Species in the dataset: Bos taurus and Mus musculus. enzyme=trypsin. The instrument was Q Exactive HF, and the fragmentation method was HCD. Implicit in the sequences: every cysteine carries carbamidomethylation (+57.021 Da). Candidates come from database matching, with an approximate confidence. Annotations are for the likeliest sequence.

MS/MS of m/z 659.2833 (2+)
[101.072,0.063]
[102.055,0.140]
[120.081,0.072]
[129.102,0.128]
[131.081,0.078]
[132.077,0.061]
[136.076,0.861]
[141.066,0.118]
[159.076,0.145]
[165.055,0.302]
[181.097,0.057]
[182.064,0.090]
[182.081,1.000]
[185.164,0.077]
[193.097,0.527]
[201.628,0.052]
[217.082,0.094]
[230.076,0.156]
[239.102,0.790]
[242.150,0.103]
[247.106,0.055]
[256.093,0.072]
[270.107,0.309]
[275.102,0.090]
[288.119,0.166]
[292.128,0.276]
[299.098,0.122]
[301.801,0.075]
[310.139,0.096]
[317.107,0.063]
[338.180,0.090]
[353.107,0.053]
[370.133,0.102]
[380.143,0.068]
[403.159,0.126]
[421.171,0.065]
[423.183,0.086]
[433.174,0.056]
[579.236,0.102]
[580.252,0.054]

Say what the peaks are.
182.081 y1
239.102 y2
310.139 y3
159.076 b2
288.119 b3
579.236 b5
292.128 y3-18
141.066 b2-18
270.107 b3-18
433.174 b4-18
131.081 a2
217.082 internal SE
230.076 internal ND
242.150 internal QL
299.098 internal NDS-18
317.107 internal NDS
380.143 internal SEY
403.159 internal EYQ-18
421.171 internal EYQ
101.072 immonium Q
102.055 immonium E
136.076 immonium Y

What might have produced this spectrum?
- ASEYQLNDSAGY: confident, 99%

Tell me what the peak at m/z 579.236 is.
m/z 579.236: b5, the first 5 residues (ASEYQ), charge 1+.